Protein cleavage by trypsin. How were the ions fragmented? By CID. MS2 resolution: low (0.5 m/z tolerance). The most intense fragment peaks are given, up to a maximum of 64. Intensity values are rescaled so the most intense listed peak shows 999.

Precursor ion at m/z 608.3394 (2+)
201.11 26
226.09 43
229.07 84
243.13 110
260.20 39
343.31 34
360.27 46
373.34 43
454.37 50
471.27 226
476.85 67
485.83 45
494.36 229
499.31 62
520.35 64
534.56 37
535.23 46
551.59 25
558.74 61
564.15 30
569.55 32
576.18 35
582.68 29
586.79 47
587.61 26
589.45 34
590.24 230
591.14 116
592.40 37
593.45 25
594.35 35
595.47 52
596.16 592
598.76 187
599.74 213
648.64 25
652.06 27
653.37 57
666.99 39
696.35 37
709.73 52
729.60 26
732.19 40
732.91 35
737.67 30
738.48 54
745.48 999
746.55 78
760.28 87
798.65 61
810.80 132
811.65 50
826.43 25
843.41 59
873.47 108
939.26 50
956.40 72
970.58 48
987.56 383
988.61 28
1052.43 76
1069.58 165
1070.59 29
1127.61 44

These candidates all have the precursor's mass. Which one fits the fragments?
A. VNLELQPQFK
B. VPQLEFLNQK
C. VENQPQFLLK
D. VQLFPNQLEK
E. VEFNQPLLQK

Choice C, VENQPQFLLK.

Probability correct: 99%
Annotation: 201.11 is a2 | 229.07 is b2 | 243.13 is y2-NH3 | 260.20 is y2 | 343.31 is b3 | 471.27 is b4 | 494.36 is y8²⁺ | 520.35 is y4 | 696.35 is b6 | 745.48 is y6 | 746.55 is y6+i | 826.43 is b7-NH3 | 843.41 is b7 | 873.47 is y7 | 956.40 is b8 | 970.58 is y8-NH3 | 987.56 is y8 | 988.61 is y8+i | 1069.58 is b9 | 1070.59 is b9+i